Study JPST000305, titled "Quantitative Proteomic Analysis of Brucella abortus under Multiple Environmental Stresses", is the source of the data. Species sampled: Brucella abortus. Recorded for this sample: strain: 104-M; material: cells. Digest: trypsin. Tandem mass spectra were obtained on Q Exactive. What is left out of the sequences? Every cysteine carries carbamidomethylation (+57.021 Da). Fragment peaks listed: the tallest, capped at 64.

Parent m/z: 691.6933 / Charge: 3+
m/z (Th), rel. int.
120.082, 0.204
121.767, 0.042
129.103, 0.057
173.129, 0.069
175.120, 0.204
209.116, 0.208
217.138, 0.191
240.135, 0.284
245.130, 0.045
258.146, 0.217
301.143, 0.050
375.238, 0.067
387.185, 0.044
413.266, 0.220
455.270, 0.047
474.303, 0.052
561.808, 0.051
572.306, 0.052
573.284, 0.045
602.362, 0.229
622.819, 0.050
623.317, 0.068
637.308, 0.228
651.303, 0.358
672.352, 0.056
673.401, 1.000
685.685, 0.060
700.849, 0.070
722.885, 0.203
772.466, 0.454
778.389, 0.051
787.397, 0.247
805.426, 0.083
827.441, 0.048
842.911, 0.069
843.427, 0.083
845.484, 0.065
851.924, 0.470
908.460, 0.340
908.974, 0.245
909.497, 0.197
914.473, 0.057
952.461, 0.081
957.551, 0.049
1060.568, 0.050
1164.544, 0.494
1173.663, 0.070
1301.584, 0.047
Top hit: GSLLEETVTPDHVAQVISR with a sodium ion in place of a proton (+21.982 Da) (unlocalised)
Probability: 90%
Protein: Chaperone protein ClpB (clpB, Q57B27); Species: Brucella abortus
Assigned peaks: 175.12 is y1+; 375.24 is y3+; 474.30 is y4+; 602.36 is y5+; 673.40 is y6+; 772.47 is y7+; 455.27 is y8++; 572.31 is y10++; 622.82 is y11++; 672.35 is y12++; 722.89 is y13++; 787.40 is y14++; 851.92 is y15++; 908.46 is y16++; 258.15 is b3+; 1164.54 is b11+; 1301.58 is b12+; 651.30 is b12++; 700.85 is b13++; 778.39 is y14-H2O++; 842.91 is y15-H2O++; 240.14 is b3-H2O+; 685.69 is precursor-H2O+++; 623.32 is y11++ iso1